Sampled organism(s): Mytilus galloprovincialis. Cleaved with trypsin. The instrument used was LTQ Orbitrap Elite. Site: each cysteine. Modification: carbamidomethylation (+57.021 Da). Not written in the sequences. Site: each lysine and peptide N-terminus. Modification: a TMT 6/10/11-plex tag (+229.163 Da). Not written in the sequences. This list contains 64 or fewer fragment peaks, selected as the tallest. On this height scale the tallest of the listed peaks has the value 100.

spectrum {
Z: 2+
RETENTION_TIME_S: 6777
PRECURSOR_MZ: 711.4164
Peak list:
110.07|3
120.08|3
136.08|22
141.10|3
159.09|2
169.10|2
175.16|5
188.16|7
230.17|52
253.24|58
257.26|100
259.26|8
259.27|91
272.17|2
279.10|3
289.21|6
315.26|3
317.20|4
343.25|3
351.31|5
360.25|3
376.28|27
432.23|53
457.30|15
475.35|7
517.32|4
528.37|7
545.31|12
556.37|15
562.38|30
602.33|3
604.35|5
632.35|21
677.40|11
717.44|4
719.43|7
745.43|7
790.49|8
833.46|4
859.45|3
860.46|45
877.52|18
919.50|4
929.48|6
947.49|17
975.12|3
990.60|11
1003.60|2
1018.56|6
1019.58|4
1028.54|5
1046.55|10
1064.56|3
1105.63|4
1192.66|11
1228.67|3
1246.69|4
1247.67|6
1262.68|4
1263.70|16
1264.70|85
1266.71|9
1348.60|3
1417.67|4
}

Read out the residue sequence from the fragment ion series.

For precursor m/z 711.4164 and charge 2+: neutral mass 1420.818 Da.

y fragments, read from the C-terminus, starting with one water and one proton (19.018):
y1 376.28: +357.26 = K(+229.16)
y2 475.35: +99.07 = V
y3 562.38: +87.03 = S
y4 677.40: +115.02 = D
y5 790.49: +113.09 = L/I
y6 877.52: +87.03 = S
y7 990.60: +113.08 = L/I
y8 1105.63: +115.03 = D
Step from the final y ion to the whole peptide (MH+): 316.20 = S with the terminal +229.16

b-ion series, N-terminus onward, starting at 1.007 (a proton):
b1 317.20: +316.19 = S with the terminal +229.16
b2 432.23: +115.03 = D
b3 545.31: +113.08 = L/I
b4 632.35: +87.04 = S
b5 745.43: +113.08 = L/I
b6 860.46: +115.03 = D
b7 947.49: +87.03 = S
b8 1046.55: +99.06 = V
Remainder from the last b ion to MH+ minus water: 357.26 = K(+229.16)

Matched to SDISLDSVK, 1420.818 Da calc. Note that the steps do not separate L from I.

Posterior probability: 99%
Identified fragments: 376.28 y1; 475.35 y2; 562.38 y3; 677.40 y4; 790.49 y5; 877.52 y6; 990.60 y7; 1105.63 y8; 317.20 b1; 432.23 b2; 545.31 b3; 632.35 b4; 745.43 b5; 860.46 b6; 947.49 b7; 1046.55 b8; 929.48 b7-H2O; 1028.54 b8-H2O; 289.21 a1; 517.32 a3; 604.35 a4; 717.44 a5; 919.50 a7; 1018.56 a8; 230.17 intact tag